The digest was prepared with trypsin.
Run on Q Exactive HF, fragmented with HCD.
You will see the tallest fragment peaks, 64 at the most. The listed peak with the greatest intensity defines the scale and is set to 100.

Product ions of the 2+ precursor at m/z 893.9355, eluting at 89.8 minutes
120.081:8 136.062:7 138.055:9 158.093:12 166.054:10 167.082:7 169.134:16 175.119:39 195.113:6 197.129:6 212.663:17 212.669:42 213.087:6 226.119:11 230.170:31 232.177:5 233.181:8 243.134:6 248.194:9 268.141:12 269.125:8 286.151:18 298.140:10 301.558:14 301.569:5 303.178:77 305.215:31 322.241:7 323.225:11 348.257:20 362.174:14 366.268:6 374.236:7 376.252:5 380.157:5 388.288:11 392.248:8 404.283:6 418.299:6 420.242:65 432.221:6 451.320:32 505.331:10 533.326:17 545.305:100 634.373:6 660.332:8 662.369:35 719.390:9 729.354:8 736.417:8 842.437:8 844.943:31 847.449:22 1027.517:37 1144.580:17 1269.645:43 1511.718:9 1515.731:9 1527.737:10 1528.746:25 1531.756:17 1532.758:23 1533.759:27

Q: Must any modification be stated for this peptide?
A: Yes. Modification(s): a TMTpro tag on the N-terminus and phosphorylation on S7.

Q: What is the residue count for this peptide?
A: 12 residues in total.

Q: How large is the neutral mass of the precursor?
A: By the relation M = (m/z − 1.00728) × 2, M is 1785.856 Da.

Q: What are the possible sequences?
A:
- [TMTpro]-DLEGQLS[Phospho]DLEQR [0.99]

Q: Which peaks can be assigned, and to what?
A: 175.12 = y1 +R; 303.18 = y2 +Q; 432.22 = y3 +E; 545.31 = y4 +L; 660.33 = y5 +D; 420.24 = b1 +[TMTpro]-D; 533.33 = b2 +L; 662.37 = b3 +E; 719.39 = b4 +G; 847.45 = b5 +Q; 158.09 = y1-NH3; 286.15 = y2-NH3; 729.35 = y6-H3PO4; 842.44 = y7-H3PO4; 1027.52 = y9-H3PO4; 1269.65 = y11-H3PO4; 1144.58 = b8-H3PO4; 392.25 = a1; 505.33 = a2; 634.37 = a3; 844.94 = prec-H3PO4(2+); 243.13 = int. LE; 305.22 = cleaved tag